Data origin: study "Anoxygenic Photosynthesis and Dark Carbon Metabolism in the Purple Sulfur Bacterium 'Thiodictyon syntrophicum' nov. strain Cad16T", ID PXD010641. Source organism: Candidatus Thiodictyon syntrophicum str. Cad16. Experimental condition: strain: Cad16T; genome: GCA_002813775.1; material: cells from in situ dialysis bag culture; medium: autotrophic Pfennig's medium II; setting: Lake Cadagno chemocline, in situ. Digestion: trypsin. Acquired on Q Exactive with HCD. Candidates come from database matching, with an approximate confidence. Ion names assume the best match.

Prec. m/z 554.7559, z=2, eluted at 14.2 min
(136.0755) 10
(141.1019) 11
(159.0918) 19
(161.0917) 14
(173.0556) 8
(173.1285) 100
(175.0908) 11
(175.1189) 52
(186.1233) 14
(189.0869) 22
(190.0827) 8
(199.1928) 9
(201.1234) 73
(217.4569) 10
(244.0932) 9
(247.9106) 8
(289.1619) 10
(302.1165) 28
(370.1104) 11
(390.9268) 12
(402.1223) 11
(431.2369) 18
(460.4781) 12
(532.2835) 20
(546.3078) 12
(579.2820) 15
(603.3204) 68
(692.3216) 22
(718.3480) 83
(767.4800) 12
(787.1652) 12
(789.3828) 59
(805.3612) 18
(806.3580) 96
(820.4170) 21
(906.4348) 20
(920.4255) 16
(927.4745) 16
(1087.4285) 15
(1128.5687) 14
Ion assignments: a2+ at 161.09, y1+ at 175.12, b2+ at 189.09, y2+ at 289.16, b3-H2O+ at 302.12, y4+ at 431.24, y5+ at 532.28, y6+ at 603.32, y7+ at 718.35, y8+ at 789.38, y9+ at 920.43
Call: STMADATAANR (99%)
Mods: none; Formula: C42H73N15O18S; Calculated monoisotopic mass: 1107.4979 Da; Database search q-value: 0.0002; Source protein: Vitamin B12-dependent ribonucleotide reductase (THSYN_20610, A0A2K8UCF2); Location: 929-939; Precursor neutral mass: 1107.497 Da